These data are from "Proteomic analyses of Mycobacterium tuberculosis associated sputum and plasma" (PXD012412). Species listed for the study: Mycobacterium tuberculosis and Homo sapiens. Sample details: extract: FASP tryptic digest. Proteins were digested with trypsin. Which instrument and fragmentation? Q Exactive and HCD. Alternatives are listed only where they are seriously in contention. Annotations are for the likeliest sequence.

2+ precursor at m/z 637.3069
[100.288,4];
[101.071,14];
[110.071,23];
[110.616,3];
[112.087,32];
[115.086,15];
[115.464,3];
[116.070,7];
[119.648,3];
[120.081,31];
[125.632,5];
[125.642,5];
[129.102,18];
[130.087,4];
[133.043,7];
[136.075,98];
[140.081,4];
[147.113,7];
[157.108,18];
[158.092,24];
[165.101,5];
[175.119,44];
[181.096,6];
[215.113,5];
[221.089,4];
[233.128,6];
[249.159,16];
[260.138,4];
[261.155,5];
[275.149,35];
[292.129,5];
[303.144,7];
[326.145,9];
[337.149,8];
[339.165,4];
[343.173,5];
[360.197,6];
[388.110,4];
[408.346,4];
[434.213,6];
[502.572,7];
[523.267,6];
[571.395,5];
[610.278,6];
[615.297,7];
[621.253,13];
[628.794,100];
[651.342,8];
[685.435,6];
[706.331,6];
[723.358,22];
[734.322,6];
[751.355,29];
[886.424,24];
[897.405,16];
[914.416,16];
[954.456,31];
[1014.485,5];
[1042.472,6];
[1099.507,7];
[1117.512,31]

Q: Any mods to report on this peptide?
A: Yes, it carries carbamidomethylation on C5.

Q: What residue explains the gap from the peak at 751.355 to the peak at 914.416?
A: Difference 163.061, in line with tyrosine (Y) (residue mass 163.063).

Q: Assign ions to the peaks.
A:
y1	175.119
y3	360.197
y4	523.267
y8	954.456
y9	1117.512
b6	751.355
b7	914.416
b8	1042.472
b9	1099.507
y1-H2O	157.108
y1-NH3	158.092
y2-NH3	215.113
y3-NH3	343.173
b2-NH3	303.144
b5-NH3	621.253
b6-NH3	734.322
b7-NH3	897.405
a6	723.358
a7	886.424
a8	1014.485
precursor-NH3^2	628.794
internal-YQ	292.129
imm. Q	101.071
imm. R-NH3	112.087
imm. C(cam)	133.043
imm. Y	136.075

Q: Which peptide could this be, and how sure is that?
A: RYGTC(+57.02)IYQGR (99%)